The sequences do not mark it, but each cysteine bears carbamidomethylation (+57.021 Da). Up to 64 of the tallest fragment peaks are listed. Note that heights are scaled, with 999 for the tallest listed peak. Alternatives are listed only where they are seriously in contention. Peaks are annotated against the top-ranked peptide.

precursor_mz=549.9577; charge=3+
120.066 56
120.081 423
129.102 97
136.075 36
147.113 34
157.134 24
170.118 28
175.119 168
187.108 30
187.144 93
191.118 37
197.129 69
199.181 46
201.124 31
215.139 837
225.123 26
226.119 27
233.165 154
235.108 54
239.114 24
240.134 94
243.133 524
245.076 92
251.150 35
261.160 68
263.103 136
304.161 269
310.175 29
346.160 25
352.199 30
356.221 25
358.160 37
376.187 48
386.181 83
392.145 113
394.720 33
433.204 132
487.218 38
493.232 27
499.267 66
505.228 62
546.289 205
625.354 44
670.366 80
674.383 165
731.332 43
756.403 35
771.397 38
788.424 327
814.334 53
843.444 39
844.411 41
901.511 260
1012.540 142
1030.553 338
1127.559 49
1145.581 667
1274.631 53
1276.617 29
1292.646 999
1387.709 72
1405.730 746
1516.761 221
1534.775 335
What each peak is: y(1) +R 175.12, y(2) +E 304.16, y(3) +E 433.20, y(4) +L 546.29, y(5) +K 674.38, y(6) +N 788.42, y(6)++ 394.72, y(7) +L 901.51, y(8) +E 1030.55, y(9) +D 1145.58, y(10) +F 1292.65, y(11) +I 1405.73, y(12) +E 1534.78, b(2) +IE 243.13, b(3) +I 356.22, y(6)-NH3 771.40, y(8)-H2O 1012.54, y(9)-H2O 1127.56, y(10)-H2O 1274.63, y(12)-H2O 1516.76, b(2)-H2O 225.12, a(2) 215.14, int IF-CO 233.17, int FD-CO 235.11, int DE 245.08, int IF 261.16, int FD 263.10, int DEL 358.16, int IFD 376.19, int FDE 392.15, int EIFD 505.23, Imm-F 120.08
Call: IEIFDELNKLEER
Posterior probability: 99%
Alternatives: n/a
PTMs: none
Chemical formula: C73H118N18O25
Matched intensity: 84%
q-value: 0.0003
Protein: Uncharacterized protein (NEMVEDRAFT_v1g246748, A7SQE6)
Position in protein: 304-316
Precursor neutral mass: 1646.851 Da
Stretches of unproven order: none

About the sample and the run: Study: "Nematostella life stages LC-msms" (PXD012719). Material from Nematostella vectensis was analysed. Peptides were produced with trypsin as the protease. The instrument used was Q Exactive. Processing: isotope clusters collapsed and converted to charge 1; other peaks left as measured.